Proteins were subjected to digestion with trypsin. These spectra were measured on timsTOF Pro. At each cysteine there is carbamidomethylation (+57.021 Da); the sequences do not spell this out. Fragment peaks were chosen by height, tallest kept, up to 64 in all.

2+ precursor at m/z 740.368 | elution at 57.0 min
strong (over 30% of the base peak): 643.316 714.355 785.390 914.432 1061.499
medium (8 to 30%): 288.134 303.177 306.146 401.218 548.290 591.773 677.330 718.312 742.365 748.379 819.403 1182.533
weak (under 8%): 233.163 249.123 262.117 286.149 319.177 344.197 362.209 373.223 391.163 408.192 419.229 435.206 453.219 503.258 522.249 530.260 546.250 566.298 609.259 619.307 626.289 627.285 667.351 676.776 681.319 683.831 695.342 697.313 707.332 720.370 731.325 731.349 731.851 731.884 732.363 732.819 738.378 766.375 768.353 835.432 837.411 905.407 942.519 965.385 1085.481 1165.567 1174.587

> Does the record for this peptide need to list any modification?
None to report.

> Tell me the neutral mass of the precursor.
By the relation M = (m/z − 1.00728) × 2, M is 1478.721 Da.

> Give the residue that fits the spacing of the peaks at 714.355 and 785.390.
For a gap of 71.035, the match is alanine (A), with residue mass 71.037.

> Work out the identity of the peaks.
ion	m/z
internal-FT	249.12
y2-NH3	286.15
b3-H2O	288.13
y2	303.18
b3	306.15
internal-FTI-H2O	344.20
internal-FTI	362.21
b4-H2O	401.22
b4	419.23
y9-H2O++	522.25
b5-H2O	548.29
b5	566.30
y5-NH3	626.29
y5	643.32
b6-H2O	677.33
b6	695.34
y6	714.36
parent-NH3++	731.85
a7	738.38
b7	766.38
y7	785.39
b8-H2O	819.40
b8	837.41
y8	914.43
y9	1061.50
y10	1174.59

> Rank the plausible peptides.
1) GFTIFEAAPQDQR | very high, 99%

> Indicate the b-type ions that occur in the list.
b3, b4, b5, b6, b7 and b8.